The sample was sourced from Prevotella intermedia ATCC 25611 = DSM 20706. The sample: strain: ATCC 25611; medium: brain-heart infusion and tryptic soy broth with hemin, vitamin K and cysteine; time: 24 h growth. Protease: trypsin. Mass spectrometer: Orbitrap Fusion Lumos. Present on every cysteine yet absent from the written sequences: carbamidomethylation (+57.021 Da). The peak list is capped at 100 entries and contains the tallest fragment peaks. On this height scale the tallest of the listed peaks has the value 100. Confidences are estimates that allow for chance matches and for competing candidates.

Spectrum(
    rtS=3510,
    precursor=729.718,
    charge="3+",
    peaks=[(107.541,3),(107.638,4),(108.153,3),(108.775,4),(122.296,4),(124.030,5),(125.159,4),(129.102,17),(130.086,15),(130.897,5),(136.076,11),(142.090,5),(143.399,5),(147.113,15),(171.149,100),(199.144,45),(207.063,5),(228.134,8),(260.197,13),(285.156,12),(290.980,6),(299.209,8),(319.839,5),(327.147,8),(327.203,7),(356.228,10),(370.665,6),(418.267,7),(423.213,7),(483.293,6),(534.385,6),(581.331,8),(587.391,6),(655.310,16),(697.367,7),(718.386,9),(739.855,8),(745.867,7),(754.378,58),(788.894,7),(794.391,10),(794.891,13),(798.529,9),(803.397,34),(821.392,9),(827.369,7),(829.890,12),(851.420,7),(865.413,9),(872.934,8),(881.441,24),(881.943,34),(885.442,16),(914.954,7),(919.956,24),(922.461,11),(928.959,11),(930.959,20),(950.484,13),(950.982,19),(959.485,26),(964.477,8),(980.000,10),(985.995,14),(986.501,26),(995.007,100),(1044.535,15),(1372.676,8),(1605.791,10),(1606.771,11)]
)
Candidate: VVAGVGVPQLSAIYDVYSALK with a calcium ion in place of two protons (+37.947 Da) (unlocalised) - good
From protein: Inosine-5'-monophosphate dehydrogenase (guaB, A0A0S3ULB8)
Identified fragments: 147.113: y1 +K; 260.197: y2 +L; 418.267: y4 +SA; 581.331: y5 +Y; 1605.791: y14; 803.397: y14^2; 881.441: y16^2 +GV; 959.485: y18^2 +GV; 995.007: y19^2 +A; 1044.535: y20^2 +V; 199.144: b2 +VV; 327.203: b4 +AG; 483.293: b6 +VG; 129.102: y1-H2O; 130.086: y1-NH3; 745.867: y13-H2O^2; 794.391: y14-H2O^2; 794.891: y14-NH3^2; 872.934: y16-NH3^2; 922.461: y17-NH3^2; 950.484: y18-H2O^2; 950.982: y18-NH3^2; 985.995: y19-H2O^2; 986.501: y19-NH3^2; 171.149: a2; 299.209: a4; 228.134: internal VAG; 285.156: internal AGVG; 136.076: imm. Y; 881.943: y16^2 M+1